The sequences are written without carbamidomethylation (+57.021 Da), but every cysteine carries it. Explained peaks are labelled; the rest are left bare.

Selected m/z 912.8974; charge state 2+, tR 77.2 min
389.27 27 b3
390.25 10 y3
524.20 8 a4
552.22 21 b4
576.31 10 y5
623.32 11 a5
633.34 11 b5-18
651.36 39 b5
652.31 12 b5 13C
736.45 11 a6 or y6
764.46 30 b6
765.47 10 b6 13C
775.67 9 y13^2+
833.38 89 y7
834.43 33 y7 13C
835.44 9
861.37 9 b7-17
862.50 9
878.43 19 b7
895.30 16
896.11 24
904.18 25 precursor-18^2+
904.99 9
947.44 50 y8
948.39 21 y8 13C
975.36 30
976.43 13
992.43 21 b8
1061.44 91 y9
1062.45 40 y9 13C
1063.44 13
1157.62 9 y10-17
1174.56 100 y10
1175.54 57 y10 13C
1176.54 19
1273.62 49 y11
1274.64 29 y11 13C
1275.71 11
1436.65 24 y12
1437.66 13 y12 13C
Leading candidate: CDLYVINNPCGENEK (confident)
Modified residues: only the fixed ones; Precursor error: -0.9 ppm; Share of listed intensity explained: 85%; Bonds covered: 9 of 14; From protein: Fibrillin-1 (A0A8W8NHU5); Position in protein: 2750-2764; Organism: Magallana gigas; Observed mass: 1823.780 Da; Residues whose order the peaks leave open: C1-D2, P9-C10, G11-E12, N13-K15

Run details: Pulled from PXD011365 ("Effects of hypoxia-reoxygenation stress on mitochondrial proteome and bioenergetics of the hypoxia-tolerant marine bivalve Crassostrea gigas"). The sample was taken from Magallana gigas. Peptides were produced with trypsin as the protease. Fragmentation mode: CID. MS2 resolution: low (0.5 m/z tolerance).